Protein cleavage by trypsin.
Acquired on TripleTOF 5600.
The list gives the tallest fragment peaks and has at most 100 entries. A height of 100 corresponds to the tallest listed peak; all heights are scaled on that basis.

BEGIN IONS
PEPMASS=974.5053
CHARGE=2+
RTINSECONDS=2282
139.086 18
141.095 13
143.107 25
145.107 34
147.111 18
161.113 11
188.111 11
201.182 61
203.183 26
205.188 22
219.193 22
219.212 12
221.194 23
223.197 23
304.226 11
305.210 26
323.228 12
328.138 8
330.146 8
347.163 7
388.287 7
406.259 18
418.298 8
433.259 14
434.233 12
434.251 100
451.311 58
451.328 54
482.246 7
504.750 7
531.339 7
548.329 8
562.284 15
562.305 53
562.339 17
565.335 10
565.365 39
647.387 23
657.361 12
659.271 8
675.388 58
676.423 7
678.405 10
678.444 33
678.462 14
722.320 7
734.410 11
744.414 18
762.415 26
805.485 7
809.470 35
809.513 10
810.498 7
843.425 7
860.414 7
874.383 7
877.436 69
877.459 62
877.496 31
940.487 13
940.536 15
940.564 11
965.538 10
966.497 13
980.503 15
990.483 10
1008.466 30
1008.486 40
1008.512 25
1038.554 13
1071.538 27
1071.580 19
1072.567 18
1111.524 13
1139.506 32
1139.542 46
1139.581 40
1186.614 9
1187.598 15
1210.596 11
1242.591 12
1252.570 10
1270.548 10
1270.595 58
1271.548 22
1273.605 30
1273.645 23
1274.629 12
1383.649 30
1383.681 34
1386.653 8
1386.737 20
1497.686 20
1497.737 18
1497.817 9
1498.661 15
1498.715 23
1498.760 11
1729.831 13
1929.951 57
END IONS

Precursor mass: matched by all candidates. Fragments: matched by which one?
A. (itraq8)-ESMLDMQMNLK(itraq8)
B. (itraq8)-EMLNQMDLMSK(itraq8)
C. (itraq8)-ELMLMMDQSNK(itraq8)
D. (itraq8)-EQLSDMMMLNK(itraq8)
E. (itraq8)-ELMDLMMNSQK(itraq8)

Answer: D
Looking at matched b and y ions, we get 7 for A, 3 for B, 5 for C, 19 for D and 3 for E.

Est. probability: 0.99
Matched peaks:
434.251 b1
877.459 b5
451.311 y1
675.388 b3
1270.595 b8
562.305 b2
1139.542 b7
1008.486 b6
565.365 y2
809.470 y4
678.444 y3
1383.649 b9
762.415 b4
305.210 intact tag
1273.645 y8
1386.737 y9
1497.686 b10
1071.580 y6
744.414 b4-H2O
406.259 a1
1497.737 y10-NH3
940.536 y5
980.503 a6
990.483 b6-H2O
1252.570 b8-H2O
1186.614 y7
548.329 y2-NH3
860.414 b5-NH3